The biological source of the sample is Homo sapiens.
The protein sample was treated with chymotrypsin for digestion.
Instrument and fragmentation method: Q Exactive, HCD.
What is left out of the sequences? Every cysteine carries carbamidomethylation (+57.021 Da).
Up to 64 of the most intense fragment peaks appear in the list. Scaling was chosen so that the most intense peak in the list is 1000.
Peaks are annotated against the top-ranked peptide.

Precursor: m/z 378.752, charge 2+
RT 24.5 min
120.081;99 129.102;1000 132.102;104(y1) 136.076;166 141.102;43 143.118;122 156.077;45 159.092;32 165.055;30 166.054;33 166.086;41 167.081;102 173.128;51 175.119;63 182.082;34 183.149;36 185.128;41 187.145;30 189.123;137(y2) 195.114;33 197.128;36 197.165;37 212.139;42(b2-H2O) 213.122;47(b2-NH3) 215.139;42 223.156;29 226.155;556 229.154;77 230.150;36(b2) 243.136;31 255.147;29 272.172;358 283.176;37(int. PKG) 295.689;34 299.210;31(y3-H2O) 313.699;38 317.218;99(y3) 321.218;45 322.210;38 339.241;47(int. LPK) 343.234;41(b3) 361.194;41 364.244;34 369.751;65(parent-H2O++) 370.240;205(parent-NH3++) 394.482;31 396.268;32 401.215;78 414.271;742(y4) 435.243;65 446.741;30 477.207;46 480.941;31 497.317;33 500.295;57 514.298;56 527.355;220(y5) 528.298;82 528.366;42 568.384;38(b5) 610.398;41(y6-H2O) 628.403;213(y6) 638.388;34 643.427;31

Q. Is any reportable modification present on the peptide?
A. No.

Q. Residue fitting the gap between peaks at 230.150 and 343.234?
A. The residue matching the gap of 113.084 is leucine or isoleucine (L/I), residue mass 113.084.

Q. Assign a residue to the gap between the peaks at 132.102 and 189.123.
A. The residue matching the gap of 57.021 is glycine (G), residue mass 57.021.

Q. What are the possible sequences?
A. KTLPKGL
Probability: 99%

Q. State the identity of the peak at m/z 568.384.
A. You are looking at b5 at m/z 568.384, which corresponds to the first 5 residues (KTLPK), charge 1+.